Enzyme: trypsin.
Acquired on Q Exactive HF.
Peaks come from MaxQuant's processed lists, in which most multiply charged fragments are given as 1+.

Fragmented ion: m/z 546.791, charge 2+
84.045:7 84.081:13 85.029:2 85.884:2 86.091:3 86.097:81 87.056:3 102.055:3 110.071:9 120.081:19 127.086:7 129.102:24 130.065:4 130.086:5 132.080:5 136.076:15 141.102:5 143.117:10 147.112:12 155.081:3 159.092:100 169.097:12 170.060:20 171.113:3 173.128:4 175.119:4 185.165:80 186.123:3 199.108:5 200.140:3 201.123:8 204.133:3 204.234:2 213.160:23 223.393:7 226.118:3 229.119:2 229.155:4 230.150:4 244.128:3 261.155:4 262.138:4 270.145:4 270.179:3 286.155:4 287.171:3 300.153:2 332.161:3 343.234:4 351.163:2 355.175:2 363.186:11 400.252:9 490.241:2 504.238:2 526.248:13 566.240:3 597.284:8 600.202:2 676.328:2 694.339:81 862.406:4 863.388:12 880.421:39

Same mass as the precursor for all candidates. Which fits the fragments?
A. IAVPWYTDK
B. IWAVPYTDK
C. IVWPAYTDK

It is C, IVWPAYTDK. Ion types: b and y; matched: 5 for A, 5 for B and 9 for C.

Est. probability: 99%
Peak labels:
  84.081 immonium K-NH3
  86.097 immonium L/I
  129.102 y1-H2O
  130.086 y1-NH3
  136.076 immonium Y
  141.102 internal PA-CO
  147.112 y1
  159.092 immonium W
  169.097 internal PA
  185.165 a2
  213.160 b2
  244.128 y2-H2O
  262.138 y2
  286.155 internal VW
  332.161 internal PAY
  355.175 internal WPA
  363.186 y3
  490.241 y8(2+)
  526.248 y4
  597.284 y5
  676.328 y6-H2O
  694.339 y6
  862.406 y7-H2O
  863.388 y7-NH3
  880.421 y7